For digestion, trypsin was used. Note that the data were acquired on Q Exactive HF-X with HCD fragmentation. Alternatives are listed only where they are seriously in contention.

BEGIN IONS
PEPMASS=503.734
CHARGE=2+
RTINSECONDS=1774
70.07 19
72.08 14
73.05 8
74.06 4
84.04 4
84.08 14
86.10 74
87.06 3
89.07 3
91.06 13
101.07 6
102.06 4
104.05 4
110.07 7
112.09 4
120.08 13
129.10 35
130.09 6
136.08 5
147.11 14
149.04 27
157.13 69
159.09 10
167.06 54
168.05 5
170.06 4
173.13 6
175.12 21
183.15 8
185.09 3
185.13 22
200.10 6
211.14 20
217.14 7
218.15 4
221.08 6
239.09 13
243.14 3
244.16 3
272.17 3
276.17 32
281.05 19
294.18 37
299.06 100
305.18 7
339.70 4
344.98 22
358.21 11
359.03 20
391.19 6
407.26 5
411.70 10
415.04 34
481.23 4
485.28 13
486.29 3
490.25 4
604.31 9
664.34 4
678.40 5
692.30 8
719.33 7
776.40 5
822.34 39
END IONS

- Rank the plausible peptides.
  ALCDNVDTR
Reliability: near certain
Alternative assignments: none

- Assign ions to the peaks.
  {"86.10": "L/I immonium", "157.13": "a2", "822.34": "y7", "276.17": "y2", "185.13": "b2", "175.12": "y1", "72.08": "V immonium", "604.31": "y5", "719.33": "y6", "391.19": "y3", "112.09": "R-NH3 immonium", "74.06": "T immonium", "87.06": "N immonium"}

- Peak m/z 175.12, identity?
  Peak at m/z 175.12, assigned y1: the last residue (R), charge 1+.

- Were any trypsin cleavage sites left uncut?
  No, none.

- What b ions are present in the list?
  b2.

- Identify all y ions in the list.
  y1, y2, y3, y5, y6 and y7.